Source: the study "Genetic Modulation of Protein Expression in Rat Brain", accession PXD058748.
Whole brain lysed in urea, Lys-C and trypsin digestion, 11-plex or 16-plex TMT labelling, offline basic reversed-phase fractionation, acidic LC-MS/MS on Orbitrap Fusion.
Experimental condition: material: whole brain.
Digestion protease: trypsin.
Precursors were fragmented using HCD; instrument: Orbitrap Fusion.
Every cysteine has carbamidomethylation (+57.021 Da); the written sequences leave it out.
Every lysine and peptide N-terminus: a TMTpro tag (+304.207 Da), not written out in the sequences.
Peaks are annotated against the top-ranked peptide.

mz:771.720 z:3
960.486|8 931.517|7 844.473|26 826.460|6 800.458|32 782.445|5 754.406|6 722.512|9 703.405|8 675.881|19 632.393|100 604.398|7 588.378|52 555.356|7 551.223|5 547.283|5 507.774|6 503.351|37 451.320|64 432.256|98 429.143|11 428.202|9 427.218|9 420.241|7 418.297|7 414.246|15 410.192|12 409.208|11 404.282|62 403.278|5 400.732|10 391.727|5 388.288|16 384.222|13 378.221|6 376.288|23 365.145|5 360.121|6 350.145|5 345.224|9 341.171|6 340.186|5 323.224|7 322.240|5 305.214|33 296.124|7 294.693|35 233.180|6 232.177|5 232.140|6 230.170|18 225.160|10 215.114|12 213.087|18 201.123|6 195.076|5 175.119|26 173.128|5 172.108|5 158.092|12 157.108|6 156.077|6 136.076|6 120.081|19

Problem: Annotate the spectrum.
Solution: 451.320 -> y1 +K | 588.378 -> y2 +H | 294.693 -> y2^2 | 703.405 -> y3 +D | 800.458 -> y4 +P | 400.732 -> y4^2 | 960.486 -> y5 +C | 404.282 -> b1 +V | 503.351 -> b2 +V | 632.393 -> b3 +E | 844.473 -> b5 +PD | 782.445 -> y4-H2O | 391.727 -> y4-H2O^2 | 826.460 -> b5-H2O | 376.288 -> a1 | 604.398 -> a3 | 213.087 -> internal-PD | 350.145 -> internal-PDH | 360.121 -> internal-PDM[Oxidation] | 120.081 -> imm(F) | 305.214 -> whole tag

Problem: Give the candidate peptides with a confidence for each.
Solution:
* VVEPDM[Oxidation]SAGFCPDHK (99%)

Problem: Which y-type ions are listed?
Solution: y1, y2, y3, y4 and y5.

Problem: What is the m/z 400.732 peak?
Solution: The peak at m/z 400.732 belongs to y4^2, i.e. the last 4 residues (PDHK), charge 2+.

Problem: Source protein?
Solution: Ryanodine receptor 2 (Ryr2, B0LPN4), residues 2443 to 2457.

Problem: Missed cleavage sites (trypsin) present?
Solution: None.